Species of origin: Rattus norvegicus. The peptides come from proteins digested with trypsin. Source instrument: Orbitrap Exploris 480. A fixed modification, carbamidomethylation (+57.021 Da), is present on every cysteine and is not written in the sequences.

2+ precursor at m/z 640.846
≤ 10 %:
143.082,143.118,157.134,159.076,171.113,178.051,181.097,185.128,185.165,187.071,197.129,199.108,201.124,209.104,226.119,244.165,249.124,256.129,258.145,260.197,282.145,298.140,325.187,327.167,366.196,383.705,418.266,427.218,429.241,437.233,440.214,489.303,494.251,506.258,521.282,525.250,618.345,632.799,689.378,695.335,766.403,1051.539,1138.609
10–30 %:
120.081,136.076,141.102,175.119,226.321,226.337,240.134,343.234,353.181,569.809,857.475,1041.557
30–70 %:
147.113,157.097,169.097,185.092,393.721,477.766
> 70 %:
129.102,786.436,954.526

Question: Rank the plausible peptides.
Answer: AAPSPAPAEAASLK
Match confidence: very high
Alternatives: n/a

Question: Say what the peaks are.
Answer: y_1-H2O at 129.102; internal AP-CO at 141.102; b_2 at 143.082; y_1 at 147.113; internal PS-CO at 157.097; internal AS at 159.076; internal AP at 169.097; internal PS at 185.092; internal SL at 201.124; b_3 at 240.134; internal APS at 256.129; y_2 at 260.197; internal PSP at 282.145; internal PAE at 298.140; b_4 at 327.167; internal APSP at 353.181; y_8^2+ at 393.721; y_4 at 418.266; y_9^2+ at 429.241; internal PAEAA at 440.214; y_10^2+ at 477.766; y_5 at 489.303; y_11^2+ at 521.282; y_12^2+ at 569.809; y_6 at 618.345; y_7 at 689.378; y_8 at 786.436; y_9 at 857.475; y_10 at 954.526; y_11 at 1041.557; y_12 at 1138.609

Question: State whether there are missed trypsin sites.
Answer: Count: 0.

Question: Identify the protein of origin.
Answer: BAG family molecular chaperone regulator 3 (Bag3, A6IA08), residues 398 to 411.